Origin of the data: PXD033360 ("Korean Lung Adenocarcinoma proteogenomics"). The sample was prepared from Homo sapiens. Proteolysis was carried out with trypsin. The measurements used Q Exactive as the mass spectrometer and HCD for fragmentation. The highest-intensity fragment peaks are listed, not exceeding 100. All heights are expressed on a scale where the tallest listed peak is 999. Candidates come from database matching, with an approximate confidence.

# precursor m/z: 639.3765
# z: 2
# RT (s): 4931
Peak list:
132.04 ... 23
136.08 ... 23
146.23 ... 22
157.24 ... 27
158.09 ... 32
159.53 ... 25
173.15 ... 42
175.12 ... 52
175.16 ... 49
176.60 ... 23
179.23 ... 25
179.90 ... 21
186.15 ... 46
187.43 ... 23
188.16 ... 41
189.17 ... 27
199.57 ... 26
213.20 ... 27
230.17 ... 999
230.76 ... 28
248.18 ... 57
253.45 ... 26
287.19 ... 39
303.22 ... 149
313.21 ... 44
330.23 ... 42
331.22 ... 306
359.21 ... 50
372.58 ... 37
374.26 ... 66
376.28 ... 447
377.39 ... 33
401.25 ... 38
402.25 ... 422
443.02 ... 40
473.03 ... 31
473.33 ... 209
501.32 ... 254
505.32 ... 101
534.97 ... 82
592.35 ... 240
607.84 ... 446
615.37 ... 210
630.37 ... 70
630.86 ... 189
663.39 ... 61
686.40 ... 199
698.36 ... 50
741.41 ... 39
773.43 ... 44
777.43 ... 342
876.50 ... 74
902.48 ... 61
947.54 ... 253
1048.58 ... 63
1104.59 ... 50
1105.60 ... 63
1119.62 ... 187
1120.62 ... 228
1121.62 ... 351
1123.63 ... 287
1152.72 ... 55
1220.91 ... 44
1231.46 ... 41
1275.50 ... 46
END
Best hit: [TMT6plex]-TAVNASEK[TMT6plex] (firm)
Modified residues: a TMT 6/10/11-plex tag on the N-terminus and a TMT 6/10/11-plex tag on K8
Molecular formula: C49[13C]8H98N12[15N]2O18
Calculated mass: 1276.7393 Da
Error: -0.6 ppm
Matched intensity: 61%
From protein: Nuclear pore complex protein Nup107 (NUP107, P57740)
Residues: 243-250
Peptide ends: one end was not made by the enzyme
Peaks accounted for:
230.17: cleaved tag
303.22: a1
331.22: b1
374.26: a2
376.28: y1
402.25: b2
473.33: a3
501.32: b3
505.32: y2
592.35: y3
615.37: b4
630.37: parent-H2O++
630.86: parent-NH3++
663.39: y4
686.40: b5
773.43: b6
777.43: y5
876.50: y6
902.48: b7
947.54: y7